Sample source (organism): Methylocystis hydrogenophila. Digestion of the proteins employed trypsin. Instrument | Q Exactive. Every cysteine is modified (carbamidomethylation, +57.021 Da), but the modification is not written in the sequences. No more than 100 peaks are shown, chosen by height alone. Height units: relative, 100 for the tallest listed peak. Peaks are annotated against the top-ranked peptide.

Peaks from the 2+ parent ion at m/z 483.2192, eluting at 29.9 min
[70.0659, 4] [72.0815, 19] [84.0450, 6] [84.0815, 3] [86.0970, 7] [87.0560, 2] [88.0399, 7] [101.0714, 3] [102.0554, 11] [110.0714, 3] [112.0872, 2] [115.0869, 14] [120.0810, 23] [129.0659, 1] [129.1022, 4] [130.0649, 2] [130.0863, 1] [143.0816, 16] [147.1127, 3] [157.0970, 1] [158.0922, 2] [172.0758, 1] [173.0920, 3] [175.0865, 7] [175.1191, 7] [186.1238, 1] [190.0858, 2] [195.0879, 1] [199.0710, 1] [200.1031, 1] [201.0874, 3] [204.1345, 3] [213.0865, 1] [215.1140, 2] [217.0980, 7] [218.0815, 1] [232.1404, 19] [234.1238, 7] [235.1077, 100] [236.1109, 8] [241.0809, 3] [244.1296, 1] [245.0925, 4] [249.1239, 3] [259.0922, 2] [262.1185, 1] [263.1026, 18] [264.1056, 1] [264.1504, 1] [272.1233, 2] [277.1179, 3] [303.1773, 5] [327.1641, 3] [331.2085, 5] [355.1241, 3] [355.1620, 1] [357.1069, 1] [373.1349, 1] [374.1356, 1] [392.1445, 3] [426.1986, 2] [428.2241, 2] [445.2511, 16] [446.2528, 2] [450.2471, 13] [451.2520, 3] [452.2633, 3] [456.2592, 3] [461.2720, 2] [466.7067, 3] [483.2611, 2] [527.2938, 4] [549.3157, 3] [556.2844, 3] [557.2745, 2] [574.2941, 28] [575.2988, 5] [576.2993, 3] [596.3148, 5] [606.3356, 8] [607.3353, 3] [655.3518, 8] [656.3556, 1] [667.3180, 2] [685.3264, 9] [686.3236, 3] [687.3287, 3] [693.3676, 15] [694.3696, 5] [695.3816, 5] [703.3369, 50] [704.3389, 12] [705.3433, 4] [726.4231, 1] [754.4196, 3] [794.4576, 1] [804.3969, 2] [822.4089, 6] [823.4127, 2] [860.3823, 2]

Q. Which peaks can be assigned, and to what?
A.
175.1191,y1
232.1404,y2
331.2085,y3
445.2511,y4
574.2941,y5
703.3369,y6
263.1026,b2
392.1445,b3
158.0922,y1-NH3
215.1140,y2-NH3
428.2241,y4-NH3
556.2844,y5-H2O
685.3264,y6-H2O
245.0925,b2-H2O
374.1356,b3-H2O
88.0399,a1
235.1077,a2
129.1022,internal VG-CO
157.0970,internal VG
241.0809,internal EE-H2O
249.1239,internal FE-CO
259.0922,internal EE
277.1179,internal FE
355.1241,internal EEN-H2O
373.1349,internal EEN
72.0815,imm V
84.0450,imm E-H2O
87.0560,imm N
102.0554,imm E
112.0872,imm R-NH3
120.0810,imm F
236.1109,a2 M+1
264.1056,b2 M+1
446.2528,y4 M+1
575.2988,y5 M+1
576.2993,y5 M+2
686.3236,y6-H2O M+1
687.3287,y6-H2O M+2
704.3389,y6 M+1
705.3433,y6 M+2

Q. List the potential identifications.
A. DFEENVGR
Confidence: 0.99

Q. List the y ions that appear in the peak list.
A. y1, y2, y3, y4, y5 and y6.

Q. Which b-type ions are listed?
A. b2 and b3.

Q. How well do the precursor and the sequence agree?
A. m/z calculated: 483.2198. Resulting error: -1.2 ppm.

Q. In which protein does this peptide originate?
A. Methylmalonyl-CoA mutase (EHO51_10705, A0A3G8M797, Methylocystis rosea), residues 572 to 579.